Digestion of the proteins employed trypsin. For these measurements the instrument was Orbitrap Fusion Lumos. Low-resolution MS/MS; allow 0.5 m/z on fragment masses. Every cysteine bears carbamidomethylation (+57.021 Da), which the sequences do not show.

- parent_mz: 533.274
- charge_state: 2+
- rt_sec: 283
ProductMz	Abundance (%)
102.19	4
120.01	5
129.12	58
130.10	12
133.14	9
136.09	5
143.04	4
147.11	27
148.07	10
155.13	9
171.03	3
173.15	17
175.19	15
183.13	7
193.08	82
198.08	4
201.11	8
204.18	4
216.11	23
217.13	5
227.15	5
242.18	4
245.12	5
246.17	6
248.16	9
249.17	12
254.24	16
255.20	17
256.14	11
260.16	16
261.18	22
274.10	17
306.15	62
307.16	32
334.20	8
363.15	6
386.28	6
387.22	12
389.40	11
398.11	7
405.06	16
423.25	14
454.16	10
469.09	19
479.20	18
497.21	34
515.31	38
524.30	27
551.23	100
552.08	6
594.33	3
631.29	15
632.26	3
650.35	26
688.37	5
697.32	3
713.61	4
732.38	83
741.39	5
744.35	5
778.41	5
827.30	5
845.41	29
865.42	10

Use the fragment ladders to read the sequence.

Since the precursor at m/z 533.274 has charge 2+, its neutral mass is 1064.533 Da.

We read the y series from the C-terminus, starting from water plus a proton (19.018):
y1 147.11: +128.09 = K/Q
y2 307.16: +160.05 = C(+57.02)
y3 454.16: +147.00 = F
y4 551.23: +97.07 = P
y5 650.35: +99.12 = V
y6 778.41: +128.06 = K/Q
y7 865.42: +87.01 = S
From the last y ion up to MH+: 200.12 = a gap that may be A + E, or L/I + S, or T + V (this step gives no order)

b series | from N-terminus | start H+ (1.007):
b2 201.11: +200.10 = a gap that may be A + E, or L/I + S, or T + V (this step gives no order)
b? 515.31: +314.20 = a gap that may be K/Q + W (this step gives no order)

Reading, N- to C-terminus: (200.10 Da)S(K/Q)VPFC(K/Q) (unresolved stretches are given as masses).

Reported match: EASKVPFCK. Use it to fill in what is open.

EA weighs 200.080, for the gap of 200.10.
Peptide mass: 1064.532 Da (calculated).

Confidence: 99%
Assigned peaks:
147.11  y_1+
307.16  y_2+
454.16  y_3+
551.23  y_4+
650.35  y_5+
778.41  y_6+
865.42  y_7+
201.11  b_2+
515.31  b_5+
129.12  y_1-H2O+
183.13  b_2-H2O+
497.21  b_5-H2O+
594.33  b_6-H2O+
741.39  b_7-H2O+
102.19  a_1+
173.15  a_2+
260.16  a_3+
524.30  prec-H2O++
120.01  imm. F
552.08  y_4+ isotope